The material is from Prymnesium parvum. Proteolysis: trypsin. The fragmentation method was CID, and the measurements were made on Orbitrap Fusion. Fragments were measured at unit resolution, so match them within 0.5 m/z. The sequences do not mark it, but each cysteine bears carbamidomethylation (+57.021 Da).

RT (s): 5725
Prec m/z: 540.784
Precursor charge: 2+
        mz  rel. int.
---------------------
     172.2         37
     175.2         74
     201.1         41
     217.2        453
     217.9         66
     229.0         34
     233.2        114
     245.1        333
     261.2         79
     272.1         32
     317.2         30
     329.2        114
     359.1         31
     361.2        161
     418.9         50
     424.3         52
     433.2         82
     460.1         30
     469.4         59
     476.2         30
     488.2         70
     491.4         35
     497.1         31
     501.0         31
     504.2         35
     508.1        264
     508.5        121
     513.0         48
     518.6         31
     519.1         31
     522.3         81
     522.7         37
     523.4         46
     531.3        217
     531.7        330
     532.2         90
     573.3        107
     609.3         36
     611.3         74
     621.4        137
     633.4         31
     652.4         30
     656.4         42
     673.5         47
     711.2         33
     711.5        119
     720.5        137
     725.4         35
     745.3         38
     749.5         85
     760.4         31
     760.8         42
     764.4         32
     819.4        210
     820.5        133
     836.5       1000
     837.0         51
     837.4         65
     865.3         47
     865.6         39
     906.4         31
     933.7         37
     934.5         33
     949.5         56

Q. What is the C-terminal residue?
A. Arginine (R)

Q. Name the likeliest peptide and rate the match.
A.
- MISQLFWR [0.99]

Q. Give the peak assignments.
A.
175.2: y1
217.2: a2
245.1: b2
361.2: y2
508.1: y3
531.7: parent-18^2
573.3: b5
621.4: y4
720.5: b6
749.5: y5
819.4: y6-17
820.5: y6-17 M+1
836.5: y6
906.4: b7
949.5: y7

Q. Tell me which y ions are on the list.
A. y1, y2, y3, y4, y5, y6 and y7.

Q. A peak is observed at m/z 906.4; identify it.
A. m/z 906.4 = b7; the first 7 residues (MISQLFW), charge 1+.

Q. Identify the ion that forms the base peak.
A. The peak at m/z 836.5 is the ion y6, which here means the last 6 residues (SQLFWR), charge 1+.